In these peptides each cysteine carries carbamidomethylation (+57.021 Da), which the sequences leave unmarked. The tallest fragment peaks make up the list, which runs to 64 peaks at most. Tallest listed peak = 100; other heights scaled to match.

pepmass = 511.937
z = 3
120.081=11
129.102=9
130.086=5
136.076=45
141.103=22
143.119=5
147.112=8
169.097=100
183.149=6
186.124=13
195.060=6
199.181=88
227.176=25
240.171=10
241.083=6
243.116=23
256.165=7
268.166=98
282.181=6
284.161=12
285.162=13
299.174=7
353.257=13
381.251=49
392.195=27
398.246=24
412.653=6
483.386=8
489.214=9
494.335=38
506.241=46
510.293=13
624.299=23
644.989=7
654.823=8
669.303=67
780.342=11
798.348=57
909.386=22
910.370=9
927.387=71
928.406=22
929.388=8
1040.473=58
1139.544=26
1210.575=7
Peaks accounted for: 147.112 [y1 +K]; 392.195 [y3 +NM]; 506.241 [y4 +N]; 669.303 [y5 +Y]; 798.348 [y6 +E]; 927.387 [y7 +E]; 1040.473 [y8 +I]; 1139.544 [y9 +V]; 1210.575 [y10 +A]; 227.176 [b2 +LL]; 494.335 [b5 +PAV]; 129.102 [y1-18]; 130.086 [y1-17]; 489.214 [y4-17]; 780.342 [y6-18]; 909.386 [y7-18]; 910.370 [y7-17]; 199.181 [a2]; 141.103 [internal PA-28]; 169.097 [internal PA]; 268.166 [internal PAV]; 282.181 [internal LPA]; 381.251 [internal LPAV]; 510.293 [internal PAVIE]; 136.076 [Y immonium]
Matches:
1) LLPAVIEEYNNMK	0.99
Elemental formula: C69H112N16O21S
Share of listed intensity explained: 79%
Bonds covered: 10 of 12
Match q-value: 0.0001
Organism: Trichoplusia ni
Measured neutral mass: 1532.789 Da
Residues whose order the peaks leave open: N11-M12

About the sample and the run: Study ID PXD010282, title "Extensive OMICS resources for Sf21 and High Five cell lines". Species in the dataset: Spodoptera frugiperda and Trichoplusia ni. Cleaved with trypsin. Peaks come from MaxQuant's processed lists, in which most multiply charged fragments are given as 1+.